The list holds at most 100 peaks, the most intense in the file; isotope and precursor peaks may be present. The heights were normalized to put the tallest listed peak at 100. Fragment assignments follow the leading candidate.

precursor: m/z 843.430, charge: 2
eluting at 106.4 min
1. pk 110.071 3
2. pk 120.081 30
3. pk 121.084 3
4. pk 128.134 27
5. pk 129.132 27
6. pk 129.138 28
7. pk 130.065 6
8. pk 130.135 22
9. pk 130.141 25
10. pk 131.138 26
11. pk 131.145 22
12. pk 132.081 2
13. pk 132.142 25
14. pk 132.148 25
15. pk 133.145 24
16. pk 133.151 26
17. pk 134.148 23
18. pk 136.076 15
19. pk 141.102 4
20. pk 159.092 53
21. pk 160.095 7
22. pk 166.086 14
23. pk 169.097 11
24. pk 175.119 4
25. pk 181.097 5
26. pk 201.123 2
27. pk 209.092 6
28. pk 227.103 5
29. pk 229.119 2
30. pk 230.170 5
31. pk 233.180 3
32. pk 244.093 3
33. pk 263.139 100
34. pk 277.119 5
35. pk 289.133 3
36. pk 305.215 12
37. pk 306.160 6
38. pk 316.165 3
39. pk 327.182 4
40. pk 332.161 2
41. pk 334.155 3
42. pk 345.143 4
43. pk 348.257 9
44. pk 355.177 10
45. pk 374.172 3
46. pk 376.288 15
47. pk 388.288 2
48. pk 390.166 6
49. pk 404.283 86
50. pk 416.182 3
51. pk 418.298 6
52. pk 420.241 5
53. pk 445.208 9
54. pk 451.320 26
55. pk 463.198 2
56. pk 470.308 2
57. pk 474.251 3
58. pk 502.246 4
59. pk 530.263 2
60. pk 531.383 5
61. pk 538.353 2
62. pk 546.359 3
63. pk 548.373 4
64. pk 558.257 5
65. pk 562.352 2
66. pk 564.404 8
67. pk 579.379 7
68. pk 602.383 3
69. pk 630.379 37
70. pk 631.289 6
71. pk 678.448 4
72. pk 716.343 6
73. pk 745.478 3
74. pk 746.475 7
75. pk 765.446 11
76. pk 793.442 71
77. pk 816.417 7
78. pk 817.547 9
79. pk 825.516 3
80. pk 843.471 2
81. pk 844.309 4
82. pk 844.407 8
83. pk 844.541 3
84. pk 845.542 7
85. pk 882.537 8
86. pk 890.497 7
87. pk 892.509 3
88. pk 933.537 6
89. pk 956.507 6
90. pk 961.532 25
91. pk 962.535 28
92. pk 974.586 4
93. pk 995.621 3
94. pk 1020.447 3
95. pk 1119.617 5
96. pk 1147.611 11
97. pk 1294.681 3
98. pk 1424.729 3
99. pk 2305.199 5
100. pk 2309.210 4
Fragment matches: 166.09 is y1 +F; 263.14 is y2 +P; 404.28 is b1 +[TMTpro]-V; 630.38 is b3 +PE; 793.44 is b4 +Y; 890.50 is b5 +P; 961.53 is b6 +A; 1147.61 is b7 +W; 1294.68 is b8 +F; 374.17 is y3-H2O; 376.29 is a1; 602.38 is a3; 765.45 is a4; 933.54 is a6; 1119.62 is a7; 141.10 is int PA-CO; 169.10 is int PA; 209.09 is int PE-H2O; 227.10 is int PE; 277.12 is int FE; 306.16 is int WF-CO; 332.16 is int YPA; 334.16 is int WF; 355.18 is int PAW; 390.17 is int PEY; 463.20 is int WFE; 502.25 is int PAWF; 558.26 is int PEYPA; 631.29 is int PAWFE; 120.08 is Imm-F; 136.08 is Imm-Y; 159.09 is Imm-W; 305.22 is tag ion; 128.13 is reporter; 129.13 is reporter; 129.14 is reporter; 130.14 is reporter; 130.14 is reporter; 131.14 is reporter; 131.15 is reporter; 132.14 is reporter; 132.15 is reporter; 133.15 is reporter; 133.15 is reporter; 134.15 is reporter; 121.08 is Imm-F iso1; 160.10 is Imm-W iso1; 962.54 is b6 iso1
Candidate: [TMTpro]-VPEYPAWFEPF, 99%
Modifications: a TMTpro tag on the N-terminus
Calculated mass: 1684.8462 Da
Intensity explained: 79%
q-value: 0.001
Protein: Protein unc-13 homolog A (Unc13a, Q62768)
Organism: Rattus norvegicus

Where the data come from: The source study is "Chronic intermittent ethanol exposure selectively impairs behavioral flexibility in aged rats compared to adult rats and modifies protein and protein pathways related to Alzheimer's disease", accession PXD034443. The sample was taken from Rattus norvegicus. The sample: material: hippocampus; time: aged (70 weeks old at start); tmt mix: ethanol gavage and water gavage rats; fraction: 3. The proteins underwent trypsin digestion. The instrument was Q Exactive HF.